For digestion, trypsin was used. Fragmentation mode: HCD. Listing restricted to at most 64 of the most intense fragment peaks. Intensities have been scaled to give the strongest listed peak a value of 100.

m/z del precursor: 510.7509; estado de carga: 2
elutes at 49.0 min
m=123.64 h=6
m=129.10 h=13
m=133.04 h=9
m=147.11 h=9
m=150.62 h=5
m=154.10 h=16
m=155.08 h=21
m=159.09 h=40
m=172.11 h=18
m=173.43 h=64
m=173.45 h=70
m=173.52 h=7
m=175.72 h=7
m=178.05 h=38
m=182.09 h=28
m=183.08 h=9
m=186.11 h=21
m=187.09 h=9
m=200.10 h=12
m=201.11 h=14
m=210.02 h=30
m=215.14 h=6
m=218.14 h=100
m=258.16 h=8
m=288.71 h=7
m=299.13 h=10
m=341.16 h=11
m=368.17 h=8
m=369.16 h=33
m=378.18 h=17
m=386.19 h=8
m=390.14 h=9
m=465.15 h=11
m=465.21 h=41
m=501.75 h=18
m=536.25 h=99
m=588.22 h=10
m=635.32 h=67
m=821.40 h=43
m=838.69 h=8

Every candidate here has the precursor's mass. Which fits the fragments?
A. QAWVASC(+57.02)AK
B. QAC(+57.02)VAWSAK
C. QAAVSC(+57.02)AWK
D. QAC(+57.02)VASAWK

Option: A; peptide: QAWVASC(+57.02)AK. Matched fragment ions of the b and y series: 8 for A, 3 for B, 3 for C and 3 for D.

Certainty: secure, 99%
Ion assignments:
y1-H2O	129.10
immonium C(cam)	133.04
y1	147.11
immonium W	159.09
a2	172.11
b2-H2O	182.09
b2-NH3	183.08
b2	200.10
b3-H2O	368.17
b3-NH3	369.16
y3	378.18
b3	386.19
int(ASC(+57.02)A)	390.14
y4	465.21
p-H2O++	501.75
y5	536.25
y6	635.32
y7	821.40